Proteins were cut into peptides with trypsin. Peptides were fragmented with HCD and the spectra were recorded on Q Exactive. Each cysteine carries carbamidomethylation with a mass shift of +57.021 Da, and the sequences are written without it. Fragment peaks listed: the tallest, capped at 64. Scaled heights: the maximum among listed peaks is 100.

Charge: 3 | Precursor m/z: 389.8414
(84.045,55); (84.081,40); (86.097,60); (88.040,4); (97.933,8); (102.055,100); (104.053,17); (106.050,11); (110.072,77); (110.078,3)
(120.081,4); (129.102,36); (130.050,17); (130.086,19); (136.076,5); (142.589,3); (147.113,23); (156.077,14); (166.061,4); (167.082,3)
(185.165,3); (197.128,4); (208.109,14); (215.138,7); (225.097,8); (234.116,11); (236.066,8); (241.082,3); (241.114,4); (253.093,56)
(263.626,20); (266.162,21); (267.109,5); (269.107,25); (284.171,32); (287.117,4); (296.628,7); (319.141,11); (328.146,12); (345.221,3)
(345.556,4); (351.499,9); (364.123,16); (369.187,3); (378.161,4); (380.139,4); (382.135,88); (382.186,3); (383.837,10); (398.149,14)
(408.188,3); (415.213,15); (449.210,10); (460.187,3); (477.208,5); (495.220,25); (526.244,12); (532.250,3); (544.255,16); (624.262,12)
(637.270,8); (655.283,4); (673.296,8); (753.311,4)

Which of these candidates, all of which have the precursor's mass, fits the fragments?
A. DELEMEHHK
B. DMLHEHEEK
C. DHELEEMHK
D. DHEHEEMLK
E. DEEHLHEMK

The answer is C. Matched ions (b and y): 3 for A, 1 for B, 12 for C, 3 for D and 3 for E.

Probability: 99%
Annotation: y1 = 147.11; y2 = 284.17; y2++ = 142.59; y3 = 415.21; y3++ = 208.11; y4 = 544.26; y5 = 673.30; y8+++ = 351.50; b2 = 253.09; b3 = 382.14; b4 = 495.22; b5 = 624.26; b6 = 753.31; y1-H2O = 129.10; y1-NH3 = 130.09; y2-H2O = 266.16; y4-H2O = 526.24; y4-H2O++ = 263.63; y5-H2O = 655.28; y5-H2O++ = 328.15; y7-H2O++ = 449.21; b3-H2O = 364.12; b4-H2O = 477.21; a1 = 88.04; a2 = 225.10; prec-H2O+++ = 383.84; internal-MH-CO = 241.11; internal-HE = 267.11; internal-MH = 269.11; internal-EMH-H2O = 380.14; internal-EMH = 398.15; imm(E-H2O) = 84.05; imm(K-NH3) = 84.08; imm(L/I) = 86.10; imm(E) = 102.06; imm(M) = 104.05; imm(H) = 110.07